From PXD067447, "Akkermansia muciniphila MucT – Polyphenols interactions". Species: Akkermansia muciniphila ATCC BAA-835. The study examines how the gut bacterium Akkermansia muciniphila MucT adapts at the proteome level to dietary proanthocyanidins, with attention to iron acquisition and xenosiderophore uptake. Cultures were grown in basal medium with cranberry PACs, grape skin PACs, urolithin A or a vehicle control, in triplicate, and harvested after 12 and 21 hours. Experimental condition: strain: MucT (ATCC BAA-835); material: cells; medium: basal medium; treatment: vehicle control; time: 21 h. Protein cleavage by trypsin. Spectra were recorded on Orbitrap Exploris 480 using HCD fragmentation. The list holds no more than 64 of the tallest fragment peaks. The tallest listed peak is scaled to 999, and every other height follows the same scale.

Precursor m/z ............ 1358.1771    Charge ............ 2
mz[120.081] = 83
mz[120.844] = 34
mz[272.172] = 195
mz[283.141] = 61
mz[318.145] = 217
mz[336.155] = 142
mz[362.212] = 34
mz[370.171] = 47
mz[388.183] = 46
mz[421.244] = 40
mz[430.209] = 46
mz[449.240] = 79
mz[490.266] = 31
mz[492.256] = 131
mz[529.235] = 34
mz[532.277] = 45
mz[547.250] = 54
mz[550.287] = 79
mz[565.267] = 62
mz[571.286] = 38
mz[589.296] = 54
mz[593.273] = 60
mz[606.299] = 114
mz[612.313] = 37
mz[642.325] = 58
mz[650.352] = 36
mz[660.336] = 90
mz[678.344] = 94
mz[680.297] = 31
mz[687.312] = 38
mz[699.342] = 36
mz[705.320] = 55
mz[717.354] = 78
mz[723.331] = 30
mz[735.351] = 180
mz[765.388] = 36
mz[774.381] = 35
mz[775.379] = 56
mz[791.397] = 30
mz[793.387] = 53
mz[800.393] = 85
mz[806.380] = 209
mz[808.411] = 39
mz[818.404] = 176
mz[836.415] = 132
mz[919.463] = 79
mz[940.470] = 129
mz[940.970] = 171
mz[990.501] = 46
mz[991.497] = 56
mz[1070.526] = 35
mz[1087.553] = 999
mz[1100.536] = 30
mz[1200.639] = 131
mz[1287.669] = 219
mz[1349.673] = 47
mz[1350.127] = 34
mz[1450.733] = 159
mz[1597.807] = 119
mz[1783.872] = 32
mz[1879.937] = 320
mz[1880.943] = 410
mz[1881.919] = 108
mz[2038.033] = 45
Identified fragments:
272.172 → y2 +PR
492.256 → y4 +GY
606.299 → y5 +N
806.380 → y7 +AE
919.463 → y8 +L
1087.553 → y10 +PA
1200.639 → y11 +L
1287.669 → y12 +S
1450.733 → y13 +Y
1597.807 → y14 +F
1879.937 → y17 +PGQ
940.470 → y17^2
336.155 → b3 +STF
449.240 → b4 +I
550.287 → b5 +T
678.344 → b7 +GA
836.415 → b9 +GT
1070.526 → y10-NH3
318.145 → b3-H2O
532.277 → b5-H2O
589.296 → b6-H2O
660.336 → b7-H2O
717.354 → b8-H2O
818.404 → b9-H2O
1100.536 → b12-H2O
421.244 → a4
650.352 → a7
1349.673 → precursor-NH3^2
283.141 → internal-PGQ
430.209 → internal-PGQF
593.273 → internal-PGQFY
120.081 → F immonium
940.970 → y17^2 iso1
1880.943 → y17 iso1
Peptide candidates: {"STFITGAGTPGQFYSLPALAENGYPR": 0.99}
Theoretical neutral mass: 2714.3340 Da | Share of listed intensity explained: 77% | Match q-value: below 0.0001 | Protein's organism: Akkermansia muciniphila